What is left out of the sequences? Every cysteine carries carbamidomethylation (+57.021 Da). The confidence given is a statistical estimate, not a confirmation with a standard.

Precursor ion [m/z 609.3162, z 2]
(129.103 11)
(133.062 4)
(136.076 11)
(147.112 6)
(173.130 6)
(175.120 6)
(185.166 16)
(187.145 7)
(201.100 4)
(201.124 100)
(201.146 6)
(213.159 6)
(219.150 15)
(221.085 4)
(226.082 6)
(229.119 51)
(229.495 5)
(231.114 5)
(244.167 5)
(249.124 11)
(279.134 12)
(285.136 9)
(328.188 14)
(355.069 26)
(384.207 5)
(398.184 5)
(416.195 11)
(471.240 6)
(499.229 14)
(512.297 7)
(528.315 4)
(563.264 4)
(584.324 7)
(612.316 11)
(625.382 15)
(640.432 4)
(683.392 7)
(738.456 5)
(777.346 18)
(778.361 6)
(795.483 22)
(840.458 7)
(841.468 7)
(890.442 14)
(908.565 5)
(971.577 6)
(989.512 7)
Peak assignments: 279.134 -> y2 +PY, 416.195 -> y3 +H, 563.264 -> y4 +F, 890.442 -> y7 +LDV, 989.512 -> y8 +V, 229.119 -> b2 +DI, 328.188 -> b3 +V, 398.184 -> y3-H2O, 201.124 -> a2, 185.166 -> internal IV-CO, 213.159 -> internal IV, 285.136 -> internal FH, 384.207 -> internal VFH, 499.229 -> internal DVFH, 136.076 -> immonium Y
ID: DIVLDVFHPY
How sure: very strong
Runners-up: none
Molecular formula: C59H84N12O16
Calculated mass: 1216.6128 Da
Precursor mass error: +4.1 ppm
Explained intensity: 51%
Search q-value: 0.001
Measured neutral mass: 1216.618 Da
Cleavage: one end was not made by the enzyme
Stretches of unproven order: D1-I2, L4-V6, P9-Y10

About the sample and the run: Experimental condition: organism: Plasmodium falciparum; strain: NF54; extract: streptavidin pull-down of biotinylated proteins; method: nanoLC-MS/MS Orbitrap Exploris 480 DDA positive mode. Digestion protease: trypsin. Method used for fragmentation: HCD.